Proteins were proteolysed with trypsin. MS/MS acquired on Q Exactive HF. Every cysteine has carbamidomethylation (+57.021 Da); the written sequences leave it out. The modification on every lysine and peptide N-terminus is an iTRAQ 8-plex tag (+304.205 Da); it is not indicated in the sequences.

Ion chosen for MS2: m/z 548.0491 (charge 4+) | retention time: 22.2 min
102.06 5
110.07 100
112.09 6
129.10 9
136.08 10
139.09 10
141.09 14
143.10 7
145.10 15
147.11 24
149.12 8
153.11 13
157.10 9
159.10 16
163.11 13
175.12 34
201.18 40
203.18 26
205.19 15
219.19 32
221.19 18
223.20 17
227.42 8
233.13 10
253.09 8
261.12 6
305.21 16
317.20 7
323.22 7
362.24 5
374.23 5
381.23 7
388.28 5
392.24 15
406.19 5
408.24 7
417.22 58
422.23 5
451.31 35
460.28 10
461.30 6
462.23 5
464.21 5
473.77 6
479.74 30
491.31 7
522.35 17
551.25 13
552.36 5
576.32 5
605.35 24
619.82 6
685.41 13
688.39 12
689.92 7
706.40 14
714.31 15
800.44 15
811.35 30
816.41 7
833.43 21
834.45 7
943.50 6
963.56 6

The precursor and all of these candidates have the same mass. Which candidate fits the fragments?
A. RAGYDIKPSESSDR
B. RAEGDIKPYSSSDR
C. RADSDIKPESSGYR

B, i.e. RAEGDIKPYSSSDR. Count the b and y ions that match: 2 for A, 11 for B and 1 for C.

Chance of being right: 99%
Peak annotations:
b5++	417.22
y1	175.12
y7	811.35
b5	833.43
y6	714.31
y5	551.25
Imm-Y	136.08
b7+++	460.28
b5-NH3	816.41
b7++	689.92
b6++	473.77
Imm-R-NH3	112.09
Imm-E	102.06
y7++	406.19
y4	464.21